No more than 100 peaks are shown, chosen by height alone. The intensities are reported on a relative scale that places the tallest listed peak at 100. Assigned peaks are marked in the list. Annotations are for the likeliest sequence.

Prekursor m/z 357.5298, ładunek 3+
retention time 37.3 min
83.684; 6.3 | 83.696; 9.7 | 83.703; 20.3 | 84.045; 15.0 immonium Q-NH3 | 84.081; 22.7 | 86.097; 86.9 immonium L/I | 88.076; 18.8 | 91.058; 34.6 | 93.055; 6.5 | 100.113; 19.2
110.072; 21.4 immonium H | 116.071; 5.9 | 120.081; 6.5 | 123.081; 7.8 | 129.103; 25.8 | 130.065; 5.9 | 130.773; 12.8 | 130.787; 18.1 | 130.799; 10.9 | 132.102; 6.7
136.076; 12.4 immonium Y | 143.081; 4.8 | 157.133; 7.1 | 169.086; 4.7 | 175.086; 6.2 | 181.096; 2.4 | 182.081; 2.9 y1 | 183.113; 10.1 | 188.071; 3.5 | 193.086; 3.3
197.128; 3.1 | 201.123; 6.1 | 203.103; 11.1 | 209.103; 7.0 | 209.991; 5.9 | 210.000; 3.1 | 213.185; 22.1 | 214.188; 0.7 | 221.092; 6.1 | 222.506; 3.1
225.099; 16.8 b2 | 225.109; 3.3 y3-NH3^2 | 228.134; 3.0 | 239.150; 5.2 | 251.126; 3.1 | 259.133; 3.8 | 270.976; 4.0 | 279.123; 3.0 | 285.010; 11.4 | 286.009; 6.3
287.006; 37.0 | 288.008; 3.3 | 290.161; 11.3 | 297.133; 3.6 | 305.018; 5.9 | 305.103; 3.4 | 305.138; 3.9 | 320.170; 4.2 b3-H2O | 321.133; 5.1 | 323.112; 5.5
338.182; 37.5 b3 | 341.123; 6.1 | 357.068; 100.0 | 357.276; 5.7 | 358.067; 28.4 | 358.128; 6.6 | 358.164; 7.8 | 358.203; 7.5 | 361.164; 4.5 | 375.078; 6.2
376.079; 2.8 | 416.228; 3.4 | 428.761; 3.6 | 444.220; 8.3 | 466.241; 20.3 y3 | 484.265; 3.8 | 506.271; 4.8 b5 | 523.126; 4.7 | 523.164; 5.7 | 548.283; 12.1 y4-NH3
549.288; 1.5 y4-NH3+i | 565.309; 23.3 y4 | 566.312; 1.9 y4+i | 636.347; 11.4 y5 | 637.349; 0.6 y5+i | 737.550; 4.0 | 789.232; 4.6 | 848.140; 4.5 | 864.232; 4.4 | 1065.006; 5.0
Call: HSLPAVRQY (confidence 99%)
Modified residues: none
Chemical formula: C48H75N15O13
Monoisotopic mass: 1069.5669 Da
Error: +0.6 ppm
Share of listed intensity explained: 28%
Observed mass: 1069.568 Da
Order not fixed by the main ion series: H1-S2, R7-Q8

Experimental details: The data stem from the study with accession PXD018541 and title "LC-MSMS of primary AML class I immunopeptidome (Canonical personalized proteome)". Sample from Homo sapiens. Protease digestion: not performed. For these measurements the instrument was Q Exactive HF.